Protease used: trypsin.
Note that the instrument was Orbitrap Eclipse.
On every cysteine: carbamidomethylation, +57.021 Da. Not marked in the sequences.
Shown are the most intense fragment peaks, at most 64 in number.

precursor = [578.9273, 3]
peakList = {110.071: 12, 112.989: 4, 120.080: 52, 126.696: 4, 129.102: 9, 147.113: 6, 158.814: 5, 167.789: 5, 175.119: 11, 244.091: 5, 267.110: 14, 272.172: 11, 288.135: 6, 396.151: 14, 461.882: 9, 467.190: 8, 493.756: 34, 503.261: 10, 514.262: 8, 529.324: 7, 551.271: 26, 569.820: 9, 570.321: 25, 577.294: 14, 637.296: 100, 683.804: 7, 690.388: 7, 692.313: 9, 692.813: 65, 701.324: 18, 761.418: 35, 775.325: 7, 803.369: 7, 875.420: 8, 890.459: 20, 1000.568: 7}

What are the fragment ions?
mz,ion
637.296,y11^2
692.813,y12-NH3^2
120.080,immonium F
493.756,y8^2
551.271,y9^2
701.324,y12^2
272.172,y2
175.119,y1
692.313,y12-H2O^2
529.324,y4
803.369,y14^2

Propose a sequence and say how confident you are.
EGFQGDDAQEETRPR
Match probability: 99%
Competing matches: none

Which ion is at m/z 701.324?
m/z 701.324 is y12^2: the last 12 residues (QGDDAQEETRPR), charge 2+.

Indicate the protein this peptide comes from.
Nop14-like family protein (TGME49_313130, A0A125YJC1), residues 165 to 179.

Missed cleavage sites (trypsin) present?
Zero missed sites.